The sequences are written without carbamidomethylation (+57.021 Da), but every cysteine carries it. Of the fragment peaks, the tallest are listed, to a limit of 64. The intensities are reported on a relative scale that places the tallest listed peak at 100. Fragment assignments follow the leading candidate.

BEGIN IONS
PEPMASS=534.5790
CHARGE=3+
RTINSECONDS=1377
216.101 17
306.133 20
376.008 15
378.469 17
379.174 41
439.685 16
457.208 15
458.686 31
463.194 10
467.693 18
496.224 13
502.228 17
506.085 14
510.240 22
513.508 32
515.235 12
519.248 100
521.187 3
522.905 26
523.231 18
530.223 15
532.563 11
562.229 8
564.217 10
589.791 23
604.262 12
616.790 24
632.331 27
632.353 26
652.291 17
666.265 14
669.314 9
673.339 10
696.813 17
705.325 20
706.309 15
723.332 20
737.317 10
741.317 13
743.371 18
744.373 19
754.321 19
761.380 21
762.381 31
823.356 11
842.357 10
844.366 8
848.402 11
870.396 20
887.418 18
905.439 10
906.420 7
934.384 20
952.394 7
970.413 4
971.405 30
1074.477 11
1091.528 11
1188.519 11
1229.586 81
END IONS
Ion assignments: 519.248: y4+; 632.331: y5+; 761.380: y6+; 848.402: y7+; 905.439: y8+; 1091.528: y9+; 754.321: b7+; 970.413: b9+; 502.228: y4-NH3+; 743.371: y6-H2O+; 887.418: y8-H2O+; 1074.477: y9-NH3+; 823.356: b8-H2O+; 952.394: b9-H2O+
Putative peptide: GTTNHWGSEINTER
Assignment confidence: 90%
Runners-up: n/a
Modified residues: none | Formula: C66H100N22O25 | Calculated monoisotopic mass: 1600.7230 Da | Error: -4.9 ppm | Intensity explained: 25% | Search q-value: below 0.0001 | Measured neutral mass: 1600.715 Da

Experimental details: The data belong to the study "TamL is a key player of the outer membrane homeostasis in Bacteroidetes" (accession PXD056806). Sample source (organism): Flavobacterium johnsoniae. Experimental condition: medium: CYE medium. Digestion: trypsin. The experiment used timsTOF Pro as its mass spectrometer.